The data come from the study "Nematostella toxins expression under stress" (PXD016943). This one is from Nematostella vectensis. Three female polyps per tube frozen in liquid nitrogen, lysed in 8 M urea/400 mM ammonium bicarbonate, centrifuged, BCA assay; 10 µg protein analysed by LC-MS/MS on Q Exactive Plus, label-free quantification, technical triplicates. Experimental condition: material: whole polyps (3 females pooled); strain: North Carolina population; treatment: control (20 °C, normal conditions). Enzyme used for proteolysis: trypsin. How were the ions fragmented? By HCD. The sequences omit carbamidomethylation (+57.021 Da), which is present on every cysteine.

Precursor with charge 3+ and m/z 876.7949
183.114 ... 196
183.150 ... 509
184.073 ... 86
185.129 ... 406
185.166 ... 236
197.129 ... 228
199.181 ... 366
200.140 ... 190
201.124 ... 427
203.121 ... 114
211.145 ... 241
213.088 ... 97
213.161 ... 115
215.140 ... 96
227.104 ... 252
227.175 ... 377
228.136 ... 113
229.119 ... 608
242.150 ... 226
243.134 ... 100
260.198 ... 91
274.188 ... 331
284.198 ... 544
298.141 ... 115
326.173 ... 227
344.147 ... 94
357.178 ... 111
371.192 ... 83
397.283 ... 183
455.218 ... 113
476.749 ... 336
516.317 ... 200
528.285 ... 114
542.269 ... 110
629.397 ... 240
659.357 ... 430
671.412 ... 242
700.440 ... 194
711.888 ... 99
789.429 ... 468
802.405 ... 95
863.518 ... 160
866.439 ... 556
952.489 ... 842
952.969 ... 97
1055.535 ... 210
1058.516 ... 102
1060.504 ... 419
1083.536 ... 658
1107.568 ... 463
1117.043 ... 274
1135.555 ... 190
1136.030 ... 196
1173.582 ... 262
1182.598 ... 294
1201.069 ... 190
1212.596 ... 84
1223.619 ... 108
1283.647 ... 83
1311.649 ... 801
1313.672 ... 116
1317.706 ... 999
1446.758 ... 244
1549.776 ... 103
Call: SRGFEVLYMVEPIDEYAIQQLK
Est. probability: 90%
Intensity explained: 42%
Cleavages seen: 10 of 21
Measured neutral mass: 2627.363 Da
Marked peaks: 260.198 -> y2; 516.317 -> y4; 629.397 -> y5; 700.440 -> y6; 1107.568 -> y9; 1317.706 -> y11; 659.357 -> y11^2; 1446.758 -> y12; 789.429 -> b7; 952.489 -> b8; 476.749 -> b8^2; 1083.536 -> b9; 542.269 -> b9^2; 1182.598 -> b10; 1311.649 -> b11; 1055.535 -> a9; 1283.647 -> a11; 326.173 -> internal VEP; 455.218 -> internal EPID